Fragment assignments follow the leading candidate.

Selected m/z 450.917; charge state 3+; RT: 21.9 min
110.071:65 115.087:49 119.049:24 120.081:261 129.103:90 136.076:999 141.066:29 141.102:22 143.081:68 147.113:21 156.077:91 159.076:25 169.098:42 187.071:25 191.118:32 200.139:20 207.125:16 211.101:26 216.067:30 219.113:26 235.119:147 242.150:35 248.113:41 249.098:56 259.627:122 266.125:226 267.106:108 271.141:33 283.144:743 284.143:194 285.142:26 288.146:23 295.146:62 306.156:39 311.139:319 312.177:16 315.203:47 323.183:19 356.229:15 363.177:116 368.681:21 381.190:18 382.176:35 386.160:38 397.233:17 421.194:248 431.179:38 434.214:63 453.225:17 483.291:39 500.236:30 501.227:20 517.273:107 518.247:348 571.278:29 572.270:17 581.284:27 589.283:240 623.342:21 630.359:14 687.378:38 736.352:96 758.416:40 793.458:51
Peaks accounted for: y1 = 147.113 | y3 = 315.203 | y5 = 483.291 | y5++ = 242.150 | y9 = 793.458 | y9++ = 397.233 | b2 = 187.071 | y1-H2O = 129.103 | y2-H2O = 200.139 | a2 = 159.076
Call: ADTAAKPAAAPAPAK [probable, 90%]
PTMs: none
Formula: C59H99N17O19
Monoisotopic mass: 1349.7303 Da
Cleavages seen: 5 of 14
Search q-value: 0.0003
Source protein: ZNF598/HEL2 PAH domain-containing protein (Esi_0638_0005, D7G5E7)
Position in protein: 894-908
Taxon: Ectocarpus siliculosus

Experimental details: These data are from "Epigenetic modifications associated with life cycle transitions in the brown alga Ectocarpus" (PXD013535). Species sampled: Ectocarpus siliculosus. Recorded for this sample: strain: Ec32; material: histones from isolated nuclei; extract: acid-extracted histones, SDS-PAGE gel band, protease digest. Protein digestion was performed with trypsin. Instrument: Q Exactive HF-X (fragmentation by HCD).